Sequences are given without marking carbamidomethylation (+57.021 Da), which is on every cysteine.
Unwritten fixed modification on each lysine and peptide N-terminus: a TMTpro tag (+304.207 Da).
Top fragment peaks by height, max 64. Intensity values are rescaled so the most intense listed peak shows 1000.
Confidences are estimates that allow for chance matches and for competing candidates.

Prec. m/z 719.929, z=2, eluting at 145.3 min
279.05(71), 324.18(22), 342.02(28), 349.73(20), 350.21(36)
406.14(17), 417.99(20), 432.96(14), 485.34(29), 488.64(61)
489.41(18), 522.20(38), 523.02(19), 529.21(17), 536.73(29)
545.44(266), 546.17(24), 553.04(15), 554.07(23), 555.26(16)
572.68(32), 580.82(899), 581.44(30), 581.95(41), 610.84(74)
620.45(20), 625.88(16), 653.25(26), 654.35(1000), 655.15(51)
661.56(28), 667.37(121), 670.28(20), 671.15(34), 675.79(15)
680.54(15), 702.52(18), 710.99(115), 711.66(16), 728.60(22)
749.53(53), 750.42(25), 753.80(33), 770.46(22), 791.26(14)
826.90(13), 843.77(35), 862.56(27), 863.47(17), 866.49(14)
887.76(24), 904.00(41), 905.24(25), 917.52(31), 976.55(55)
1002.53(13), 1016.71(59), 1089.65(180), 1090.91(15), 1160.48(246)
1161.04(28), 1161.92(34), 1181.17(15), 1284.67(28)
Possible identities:
1. TLTEINIAFL (confidence 99%)
Modifications: only the fixed ones | Elemental formula: C61[13C]7H112N12[15N]2O19 | Share of listed intensity explained: 20% | Termini: one end was not made by the enzyme | Stretches of unproven order: T1-E4, F9-L10
Peak identities: b8+ (1160.48), b7+ (1089.65), prec-H2O++ (710.99), y2+ (279.05), y9-NH3+ (1016.71), b6+ (976.55), b4+ (749.53), y3+ (350.21), b5+ (862.56), b4+ isotope (750.42), b5+ isotope (863.47)

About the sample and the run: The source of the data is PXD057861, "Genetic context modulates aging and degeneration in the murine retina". Species: Mus musculus. Conditions of this sample: material: retina; mixed conditions: nine mouse strains at 4, 12 and 18 months, both sexes, plus pooled carrier channel. Peptides were generated by digestion with trypsin. The fragmentation method was CID, and the measurements were made on Orbitrap Eclipse. Low-resolution MS/MS; allow 0.5 m/z on fragment masses.